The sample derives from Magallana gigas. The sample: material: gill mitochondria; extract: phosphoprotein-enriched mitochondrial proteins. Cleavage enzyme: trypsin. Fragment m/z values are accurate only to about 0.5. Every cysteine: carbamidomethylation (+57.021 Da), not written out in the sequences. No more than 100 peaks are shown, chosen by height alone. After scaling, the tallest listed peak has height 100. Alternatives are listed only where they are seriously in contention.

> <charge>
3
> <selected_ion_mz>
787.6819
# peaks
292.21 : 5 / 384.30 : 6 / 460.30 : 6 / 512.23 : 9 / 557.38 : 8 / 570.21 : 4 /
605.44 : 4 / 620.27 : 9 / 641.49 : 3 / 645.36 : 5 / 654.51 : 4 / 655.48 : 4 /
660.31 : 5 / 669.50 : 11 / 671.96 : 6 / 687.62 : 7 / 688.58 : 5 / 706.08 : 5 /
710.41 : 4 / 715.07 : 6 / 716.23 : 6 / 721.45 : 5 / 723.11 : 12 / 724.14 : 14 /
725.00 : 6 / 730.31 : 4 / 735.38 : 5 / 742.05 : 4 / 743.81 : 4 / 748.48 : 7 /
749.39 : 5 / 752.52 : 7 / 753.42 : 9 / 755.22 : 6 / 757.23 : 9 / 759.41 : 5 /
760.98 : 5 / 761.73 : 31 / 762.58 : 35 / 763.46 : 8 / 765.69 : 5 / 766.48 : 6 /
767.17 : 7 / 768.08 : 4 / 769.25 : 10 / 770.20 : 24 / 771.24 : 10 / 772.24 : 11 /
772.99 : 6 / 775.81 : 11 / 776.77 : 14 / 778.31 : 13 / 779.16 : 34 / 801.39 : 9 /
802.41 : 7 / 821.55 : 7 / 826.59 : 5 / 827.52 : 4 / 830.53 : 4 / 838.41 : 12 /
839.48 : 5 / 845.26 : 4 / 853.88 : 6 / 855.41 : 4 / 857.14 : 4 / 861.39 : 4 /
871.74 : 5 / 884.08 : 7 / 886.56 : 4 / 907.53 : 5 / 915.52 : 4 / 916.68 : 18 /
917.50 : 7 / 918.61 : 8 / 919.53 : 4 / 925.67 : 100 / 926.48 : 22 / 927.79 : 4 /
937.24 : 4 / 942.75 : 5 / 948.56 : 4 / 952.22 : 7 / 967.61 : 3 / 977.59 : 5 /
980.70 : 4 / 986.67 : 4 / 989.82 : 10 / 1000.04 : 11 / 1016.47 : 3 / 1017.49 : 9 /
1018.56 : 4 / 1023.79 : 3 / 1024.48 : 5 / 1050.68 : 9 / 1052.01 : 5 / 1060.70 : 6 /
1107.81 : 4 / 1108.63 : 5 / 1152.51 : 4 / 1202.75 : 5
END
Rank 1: GYYQPTQWQTSCIQCPTDK
Est. probability: 99%
Mods: only the fixed ones; Precursor error: +1.6 ppm; Share of listed intensity explained: 30%; Bonds covered: 11 of 18; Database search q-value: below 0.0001; Protein match: Fibropellin-1 (A0A8W8JHD7); Species: Magallana gigas; Precursor neutral mass: 2360.024 Da; Stretches of unproven order: G1-Y3, P5-T6, Q9-C12, D18-K19
Fragment ions: b3+ 384.30, y4+ 460.30, b4+ 512.23, y5+ 620.27, y11++ 669.50, b6+ 710.41, y6+ 748.48, y6+ isotope 749.39, y12-H2O++ 753.42, y12++ 762.58, b7+ 838.41, b7+ isotope 839.48, y7+ 861.39, y15++ 925.67, y16++ 989.82, b16++ 1000.04, b8+ 1024.48, b17++ 1050.68